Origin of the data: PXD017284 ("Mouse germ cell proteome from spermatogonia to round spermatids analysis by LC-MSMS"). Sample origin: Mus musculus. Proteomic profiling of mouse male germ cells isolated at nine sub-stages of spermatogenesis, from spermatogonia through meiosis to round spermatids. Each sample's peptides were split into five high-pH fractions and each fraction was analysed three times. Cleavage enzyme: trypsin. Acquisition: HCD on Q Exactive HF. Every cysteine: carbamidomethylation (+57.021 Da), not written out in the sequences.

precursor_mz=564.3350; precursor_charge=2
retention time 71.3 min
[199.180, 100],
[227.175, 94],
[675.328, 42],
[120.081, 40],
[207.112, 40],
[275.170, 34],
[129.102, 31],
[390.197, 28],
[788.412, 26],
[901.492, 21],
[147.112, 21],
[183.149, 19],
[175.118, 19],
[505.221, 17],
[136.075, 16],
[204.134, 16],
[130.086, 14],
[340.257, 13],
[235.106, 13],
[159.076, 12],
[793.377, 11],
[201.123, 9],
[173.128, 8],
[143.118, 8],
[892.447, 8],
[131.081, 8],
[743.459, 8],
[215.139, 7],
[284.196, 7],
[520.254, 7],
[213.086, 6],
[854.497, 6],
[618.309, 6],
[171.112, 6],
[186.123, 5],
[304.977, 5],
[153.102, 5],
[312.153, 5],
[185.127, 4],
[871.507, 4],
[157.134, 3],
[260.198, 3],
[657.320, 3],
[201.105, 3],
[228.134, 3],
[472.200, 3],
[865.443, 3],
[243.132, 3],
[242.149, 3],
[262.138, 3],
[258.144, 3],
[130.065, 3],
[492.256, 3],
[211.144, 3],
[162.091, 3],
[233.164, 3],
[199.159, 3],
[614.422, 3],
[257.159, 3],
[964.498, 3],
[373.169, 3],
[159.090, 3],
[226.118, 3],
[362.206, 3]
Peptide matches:
  ILILGLDN[Deamidated]AGK (0.90)
  ILLLGLDN[Deamidated]AGK (0.05)
The I/L forms fit the peaks equally well.
Mods: deamidation on N8 | Molecular formula: C51H90N12O16 | Calculated mass: 1126.6598 Da | Matched intensity: 61% | Bond coverage: 9 of 10 | Observed mass: 1126.655 Da | Residues whose order the peaks leave open: none
Assignments (top candidate): 129.102 y1-H2O | 130.086 y1-NH3 | 143.118 int LG-CO | 147.112 y1 | 171.112 int LG | 186.123 y2-H2O | 199.180 a2 | 204.134 y2 | 227.175 b2 | 257.159 y3-H2O | 258.144 y3-NH3 | 275.170 y3 | 284.196 int ILG | 340.257 b3 | 373.169 y4-NH3 | 390.197 y4 | 505.221 y5 | 618.309 y6 | 657.320 y7-H2O | 675.328 y7 | 788.412 y8 | 901.492 y9